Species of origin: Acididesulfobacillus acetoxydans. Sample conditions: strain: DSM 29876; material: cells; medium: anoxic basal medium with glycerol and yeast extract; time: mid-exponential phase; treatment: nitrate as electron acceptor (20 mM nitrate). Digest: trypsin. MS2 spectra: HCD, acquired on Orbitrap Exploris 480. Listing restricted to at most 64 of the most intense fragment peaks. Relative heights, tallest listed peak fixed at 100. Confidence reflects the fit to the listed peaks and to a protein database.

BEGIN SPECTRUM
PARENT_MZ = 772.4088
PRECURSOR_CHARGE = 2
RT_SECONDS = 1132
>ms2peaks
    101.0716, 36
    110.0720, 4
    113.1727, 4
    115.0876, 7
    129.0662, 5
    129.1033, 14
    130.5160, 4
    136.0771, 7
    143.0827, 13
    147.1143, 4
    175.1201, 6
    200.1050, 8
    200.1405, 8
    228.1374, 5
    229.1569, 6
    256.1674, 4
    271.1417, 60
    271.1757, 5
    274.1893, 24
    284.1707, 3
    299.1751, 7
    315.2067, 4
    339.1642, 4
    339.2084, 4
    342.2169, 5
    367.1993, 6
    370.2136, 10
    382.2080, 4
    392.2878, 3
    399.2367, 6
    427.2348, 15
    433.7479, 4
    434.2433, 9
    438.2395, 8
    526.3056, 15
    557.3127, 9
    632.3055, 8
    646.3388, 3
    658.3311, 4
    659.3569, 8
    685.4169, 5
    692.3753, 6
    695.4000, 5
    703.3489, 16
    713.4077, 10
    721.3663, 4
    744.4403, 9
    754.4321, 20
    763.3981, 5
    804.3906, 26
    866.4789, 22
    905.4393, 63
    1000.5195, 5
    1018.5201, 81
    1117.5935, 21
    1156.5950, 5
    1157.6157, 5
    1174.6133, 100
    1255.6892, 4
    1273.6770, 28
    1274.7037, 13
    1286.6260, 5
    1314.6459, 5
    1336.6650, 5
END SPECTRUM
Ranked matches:
- AAQVGVLTTANEDVR, probability 99%
Mods: none
Elemental formula: C64H110N20O24
Precursor error: +1.9 ppm
Bonds covered: 11 of 14
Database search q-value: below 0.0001
From protein: Hydroxylamine reductase (hcp, A0A8S0W699)
Protein positions: 129-143
What each peak is: 1174.61 [y11+]; 1018.52 [y9+]; 905.44 [y8+]; 271.14 [b3+]; 101.07 [imm. Q]; 1273.68 [y12+]; 804.39 [y7+]; 274.19 [y2+]; 1117.59 [y10+]; 703.35 [y6+]; 526.31 [b6+]; 427.23 [b5+]; 143.08 [b2+]; 370.21 [b4+]; 200.14 [int QV-CO]; 200.11 [int AQ]; 632.31 [y5+]; 115.09 [a2+]; 299.18 [int AQV]; 692.38 [y13-H2O++]; 175.12 [y1+]; 399.24 [a5+]; 1000.52 [y9-H2O+]; 228.14 [int QV]; 1156.60 [y11-H2O+]; 342.22 [a4+]; 256.17 [int VGV]